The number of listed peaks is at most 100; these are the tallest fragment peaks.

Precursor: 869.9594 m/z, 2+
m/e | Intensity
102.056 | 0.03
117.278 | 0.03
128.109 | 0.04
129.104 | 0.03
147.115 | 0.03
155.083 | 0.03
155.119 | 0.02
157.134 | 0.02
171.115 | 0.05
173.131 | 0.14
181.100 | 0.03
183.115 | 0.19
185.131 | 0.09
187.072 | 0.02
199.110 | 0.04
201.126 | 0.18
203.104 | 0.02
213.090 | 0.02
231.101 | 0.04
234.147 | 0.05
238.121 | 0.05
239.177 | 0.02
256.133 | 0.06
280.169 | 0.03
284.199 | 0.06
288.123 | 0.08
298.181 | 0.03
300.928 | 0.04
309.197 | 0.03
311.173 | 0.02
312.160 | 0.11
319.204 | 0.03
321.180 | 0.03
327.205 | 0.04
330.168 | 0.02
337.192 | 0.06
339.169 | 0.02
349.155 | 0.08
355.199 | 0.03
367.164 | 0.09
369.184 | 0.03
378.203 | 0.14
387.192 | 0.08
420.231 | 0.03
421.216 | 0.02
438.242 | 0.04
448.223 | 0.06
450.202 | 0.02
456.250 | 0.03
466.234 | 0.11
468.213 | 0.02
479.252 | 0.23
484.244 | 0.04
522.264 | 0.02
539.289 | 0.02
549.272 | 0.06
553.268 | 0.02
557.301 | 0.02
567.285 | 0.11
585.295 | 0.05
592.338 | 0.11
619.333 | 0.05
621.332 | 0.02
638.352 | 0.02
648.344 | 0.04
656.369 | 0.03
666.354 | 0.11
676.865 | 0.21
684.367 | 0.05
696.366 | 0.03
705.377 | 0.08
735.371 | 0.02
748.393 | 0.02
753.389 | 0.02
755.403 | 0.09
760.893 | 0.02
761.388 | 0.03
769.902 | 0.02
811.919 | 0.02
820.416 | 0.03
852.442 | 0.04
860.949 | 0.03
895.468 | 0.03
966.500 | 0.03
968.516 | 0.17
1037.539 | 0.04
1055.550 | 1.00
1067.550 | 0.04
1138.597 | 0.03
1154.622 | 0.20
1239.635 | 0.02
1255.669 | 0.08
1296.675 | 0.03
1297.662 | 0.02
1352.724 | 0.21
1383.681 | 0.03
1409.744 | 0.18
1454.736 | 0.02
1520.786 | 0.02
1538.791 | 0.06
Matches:
#1 VTEGPTVSVNYLTGSSK | 99%
Modifications: none | Chemical formula: C75H123N19O28 | Calculated monoisotopic mass: 1737.8785 Da | Mass error: +14.8 ppm | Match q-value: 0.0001 | Measured neutral mass: 1737.904 Da
Peak assignments:
102.056 → immonium E
129.104 → y1-H2O+
147.115 → y1+
155.083 → int(GP)
171.115 → int(PT-CO)
173.131 → a2+
181.100 → int(PT-H2O)
183.115 → b2-H2O+
187.072 → int(EG)
199.110 → int(PT)
201.126 → b2+
203.104 → int(TE-CO)
213.090 → int(TE-H2O)
231.101 → int(TE)
234.147 → y2+
238.121 → int(GPT-H2O)
256.133 → int(GPT)
280.169 → int(PTV-H2O)
288.123 → int(TEG)
298.181 → int(PTV)
312.160 → b3-H2O+
321.180 → y3+
330.168 → b3+
355.199 → int(GPTV)
369.184 → b4-H2O+
378.203 → y4+
387.192 → b4+
456.250 → a5+
466.234 → b5-H2O+
479.252 → y5+
484.244 → b5+
557.301 → a6+
567.285 → b6-H2O+
585.295 → b6+
592.338 → y6+
619.333 → y12-H2O++
656.369 → a7+
666.354 → b7-H2O+
676.865 → y13++
684.367 → b7+
696.366 → y14-H2O++
705.377 → y14++
753.389 → b8-H2O+
755.403 → y7+
760.893 → y15-H2O++
761.388 → y15-NH3++
769.902 → y15++
820.416 → y16++
860.949 → parent-H2O++
966.500 → b10-H2O+
968.516 → y9+
1037.539 → y10-H2O+
1055.550 → y10+
1154.622 → y11+
1255.669 → y12+
1352.724 → y13+
1409.744 → y14+
1520.786 → y15-H2O+
1538.791 → y15+

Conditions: Recorded for this sample: material: bacterial cells; medium: meat simulation medium; time: exponential growth phase. Peptides were produced with trypsin as the protease. Data were collected with HCD fragmentation on Q Exactive HF-X.